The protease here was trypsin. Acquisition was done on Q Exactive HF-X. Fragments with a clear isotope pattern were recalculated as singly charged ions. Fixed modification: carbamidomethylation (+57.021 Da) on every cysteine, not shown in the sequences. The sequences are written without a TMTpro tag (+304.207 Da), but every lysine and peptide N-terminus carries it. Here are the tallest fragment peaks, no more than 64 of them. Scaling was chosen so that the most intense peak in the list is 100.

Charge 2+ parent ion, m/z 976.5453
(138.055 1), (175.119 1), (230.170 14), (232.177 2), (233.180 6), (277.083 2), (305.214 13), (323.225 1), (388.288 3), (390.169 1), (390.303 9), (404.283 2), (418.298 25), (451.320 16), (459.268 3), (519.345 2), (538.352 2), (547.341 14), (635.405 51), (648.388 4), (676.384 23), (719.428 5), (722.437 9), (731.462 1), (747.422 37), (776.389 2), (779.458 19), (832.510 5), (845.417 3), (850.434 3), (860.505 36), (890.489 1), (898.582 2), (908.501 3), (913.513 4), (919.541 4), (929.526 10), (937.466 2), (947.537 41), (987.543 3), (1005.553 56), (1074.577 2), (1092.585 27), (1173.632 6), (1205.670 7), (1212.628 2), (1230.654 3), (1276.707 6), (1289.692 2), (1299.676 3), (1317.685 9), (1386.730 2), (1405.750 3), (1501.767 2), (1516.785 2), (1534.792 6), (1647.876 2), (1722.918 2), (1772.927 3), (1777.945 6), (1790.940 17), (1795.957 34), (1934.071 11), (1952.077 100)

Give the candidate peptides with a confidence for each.
IEEALSPEGSPSK
Conf.: very strong, 99%

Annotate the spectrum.
ion	m/z
whole tag	305.214
a1	390.303
b1	418.298
y1	451.320
a2	519.345
y2	538.352
b2	547.341
y3	635.405
a3	648.388
b3	676.384
a4	719.428
y4	722.437
b4	747.422
y5	779.458
a5	832.510
b5	860.505
y6-H2O	890.489
y6	908.501
a6	919.541
b6-H2O	929.526
b6	947.537
y7-H2O	987.543
y7	1005.553
y8-H2O	1074.577
y8	1092.585
b8	1173.632
y9	1205.670
b9	1230.654
y10	1276.707
a10	1289.692
b10-H2O	1299.676
b10	1317.685
y11	1405.750
b12	1501.767
y12-H2O	1516.785
y12	1534.792
prec	1952.077

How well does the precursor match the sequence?
m/z calculated: 976.5452. Resulting error: +0.1 ppm.

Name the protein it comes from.
Gamma-adducin-like isoform X1 (LOC103050853, A0A9F2WI48), residues 132 to 144.